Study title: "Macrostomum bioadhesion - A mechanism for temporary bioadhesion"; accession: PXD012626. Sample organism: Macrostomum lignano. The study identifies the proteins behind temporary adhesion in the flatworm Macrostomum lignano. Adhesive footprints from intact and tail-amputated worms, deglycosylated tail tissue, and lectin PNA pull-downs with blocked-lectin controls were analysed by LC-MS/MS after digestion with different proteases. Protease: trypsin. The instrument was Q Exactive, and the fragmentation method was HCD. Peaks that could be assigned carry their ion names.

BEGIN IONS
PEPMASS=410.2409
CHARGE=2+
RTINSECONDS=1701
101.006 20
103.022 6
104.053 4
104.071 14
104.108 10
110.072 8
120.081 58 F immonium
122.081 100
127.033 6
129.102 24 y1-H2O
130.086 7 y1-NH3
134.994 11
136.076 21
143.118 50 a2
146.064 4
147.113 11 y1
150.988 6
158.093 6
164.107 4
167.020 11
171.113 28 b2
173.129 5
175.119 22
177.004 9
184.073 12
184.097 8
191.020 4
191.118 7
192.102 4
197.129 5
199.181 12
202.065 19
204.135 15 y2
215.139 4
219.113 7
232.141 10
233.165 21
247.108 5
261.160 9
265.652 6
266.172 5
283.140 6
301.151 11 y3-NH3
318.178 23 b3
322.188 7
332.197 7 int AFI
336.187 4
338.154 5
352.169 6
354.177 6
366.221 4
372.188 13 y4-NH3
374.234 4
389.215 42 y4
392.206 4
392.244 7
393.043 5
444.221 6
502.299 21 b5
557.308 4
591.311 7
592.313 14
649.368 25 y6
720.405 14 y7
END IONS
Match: VAFIANGK - 99%
Modifications: none | Bonds covered: 7 of 7 | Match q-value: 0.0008 | Precursor neutral mass: 818.467 Da